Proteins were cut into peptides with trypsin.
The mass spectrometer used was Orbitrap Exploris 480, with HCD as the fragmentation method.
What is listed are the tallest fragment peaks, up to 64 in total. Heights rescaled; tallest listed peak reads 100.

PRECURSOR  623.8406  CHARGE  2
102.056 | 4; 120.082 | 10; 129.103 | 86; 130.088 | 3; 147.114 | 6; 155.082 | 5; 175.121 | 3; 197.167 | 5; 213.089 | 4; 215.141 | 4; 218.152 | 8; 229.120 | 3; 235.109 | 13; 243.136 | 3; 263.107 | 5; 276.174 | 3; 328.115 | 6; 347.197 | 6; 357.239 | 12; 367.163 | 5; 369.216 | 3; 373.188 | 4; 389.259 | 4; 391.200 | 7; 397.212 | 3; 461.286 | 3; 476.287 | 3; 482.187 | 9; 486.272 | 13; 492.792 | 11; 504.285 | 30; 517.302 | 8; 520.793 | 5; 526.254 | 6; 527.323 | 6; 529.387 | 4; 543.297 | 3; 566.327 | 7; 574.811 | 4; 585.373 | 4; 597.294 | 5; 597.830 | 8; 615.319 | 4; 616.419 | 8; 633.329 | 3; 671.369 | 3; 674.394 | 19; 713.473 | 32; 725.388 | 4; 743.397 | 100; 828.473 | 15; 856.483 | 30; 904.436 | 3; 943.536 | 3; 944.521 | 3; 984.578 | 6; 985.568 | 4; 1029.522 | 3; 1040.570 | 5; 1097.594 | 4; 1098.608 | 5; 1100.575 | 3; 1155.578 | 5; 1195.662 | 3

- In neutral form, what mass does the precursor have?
  Subtract 1.00728 from the m/z and multiply the result by 2: 1245.667 Da.

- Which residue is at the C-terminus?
  Lysine, written K.

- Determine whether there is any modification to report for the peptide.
  No modification to report.

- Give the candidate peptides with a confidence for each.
  DFKLPEGIEAK - very high, 99%

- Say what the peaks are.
  102.06 imm(E), 120.08 imm(F), 129.10 y1-H2O, 130.09 y1-NH3, 147.11 y1, 215.14 int. IE-CO, 218.15 y2, 235.11 a2, 243.14 int. IE, 263.11 b2, 276.17 int. FK, 347.20 y3, 373.19 b3-H2O, 389.26 int. FKL, 391.20 b3, 397.21 int. LPEG, 476.29 a4, 486.27 b4-H2O, 492.79 y9^2, 504.29 b4, 517.30 y5, 526.25 int. PEGIE, 566.33 y10^2, 597.29 int. PEGIEA, 725.39 y7-H2O, 743.40 y7, 856.48 y8, 984.58 y9, 1029.52 b9, 1100.58 b10

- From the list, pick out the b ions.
  b2, b3, b4, b9 and b10.

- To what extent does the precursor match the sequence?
  Error in ppm: +4.9 (calculated m/z 623.8375).

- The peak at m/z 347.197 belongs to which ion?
  m/z 347.197 corresponds to y3, i.e. the last 3 residues (EAK), charge 1+.